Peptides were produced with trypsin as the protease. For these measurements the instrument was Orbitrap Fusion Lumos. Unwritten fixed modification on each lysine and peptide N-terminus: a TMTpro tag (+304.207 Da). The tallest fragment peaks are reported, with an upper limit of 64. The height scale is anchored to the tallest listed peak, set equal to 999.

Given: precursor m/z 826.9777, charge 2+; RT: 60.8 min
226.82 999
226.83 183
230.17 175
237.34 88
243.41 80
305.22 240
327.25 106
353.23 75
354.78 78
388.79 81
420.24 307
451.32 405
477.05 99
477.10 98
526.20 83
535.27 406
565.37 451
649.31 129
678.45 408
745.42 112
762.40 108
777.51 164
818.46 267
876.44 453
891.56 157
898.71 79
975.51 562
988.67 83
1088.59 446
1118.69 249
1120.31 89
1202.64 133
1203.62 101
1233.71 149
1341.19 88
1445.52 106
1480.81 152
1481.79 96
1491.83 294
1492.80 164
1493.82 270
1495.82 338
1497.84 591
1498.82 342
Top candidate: DDGGLNVINK 60%; or DDGGLNVLNK 40%
Mass alone cannot separate the I and L versions.
Fragment matches for the first candidate:
451.32: y1+
565.37: y2+
678.45: y3+
777.51: y4+
891.56: y5+
1118.69: y8+
1233.71: y9+
420.24: b1+
535.27: b2+
649.31: b4+
762.40: b5+
876.44: b6+
975.51: b7+
1088.59: b8+
1202.64: b9+
818.46: p-NH3++
305.22: cleaved tag